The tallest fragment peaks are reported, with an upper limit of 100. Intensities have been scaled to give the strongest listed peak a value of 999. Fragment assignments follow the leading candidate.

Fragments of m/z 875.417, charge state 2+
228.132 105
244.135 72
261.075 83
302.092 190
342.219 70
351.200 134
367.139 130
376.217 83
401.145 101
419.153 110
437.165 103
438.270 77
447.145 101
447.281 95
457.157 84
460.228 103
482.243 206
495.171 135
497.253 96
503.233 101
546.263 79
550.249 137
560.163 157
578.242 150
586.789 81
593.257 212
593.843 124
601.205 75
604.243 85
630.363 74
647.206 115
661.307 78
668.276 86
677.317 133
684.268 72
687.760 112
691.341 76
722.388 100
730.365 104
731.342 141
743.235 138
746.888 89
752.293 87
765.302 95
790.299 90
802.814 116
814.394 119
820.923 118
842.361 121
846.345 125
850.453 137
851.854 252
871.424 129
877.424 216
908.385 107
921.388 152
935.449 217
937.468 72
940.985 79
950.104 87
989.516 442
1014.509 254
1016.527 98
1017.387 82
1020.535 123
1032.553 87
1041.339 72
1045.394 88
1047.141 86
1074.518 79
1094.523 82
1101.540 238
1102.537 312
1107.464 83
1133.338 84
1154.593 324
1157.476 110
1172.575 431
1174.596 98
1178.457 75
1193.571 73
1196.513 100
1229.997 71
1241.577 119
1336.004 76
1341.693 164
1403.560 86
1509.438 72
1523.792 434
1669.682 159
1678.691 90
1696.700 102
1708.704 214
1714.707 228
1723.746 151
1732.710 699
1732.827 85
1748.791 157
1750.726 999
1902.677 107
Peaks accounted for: 302.09 (b3), 351.20 (y3), 447.15 (b4-18), 482.24 (y4), 550.25 (a5), 578.24 (b5), 586.79 (y11(2+)), 730.37 (y6), 921.39 (b9), 1014.51 (y9), 1101.54 (y10), 1102.54 (y10 iso1), 1172.58 (y11)
Best match: EGDYIASGQVTFMGFK
Certainty: probable
Mods: none | Elemental formula: C79H116N18O25S | Calculated mass: 1748.8080 Da | Matched intensity: 17% | Bonds covered: 8 of 15 | From protein: Cilia- and flagella-associated protein 52 (Cfap52, Q5F201) | Position in protein: 75-90 | Taxon: Mus musculus | Residues whose order the peaks leave open: E1-D3, Y4-I5, G8-Q9, T11-F12, G14-K16

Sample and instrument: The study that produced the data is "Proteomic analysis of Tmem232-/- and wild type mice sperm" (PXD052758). Sample origin: Mus musculus. Recorded for this sample: material: sperm from caudal epididymis; time: 8 weeks old; multiplexed genotypes: Tmem232 knockout and wild type. Protein digestion was performed with trypsin. Acquisition was done on timsTOF Pro. Peaks come from MaxQuant's processed lists, in which most multiply charged fragments are given as 1+.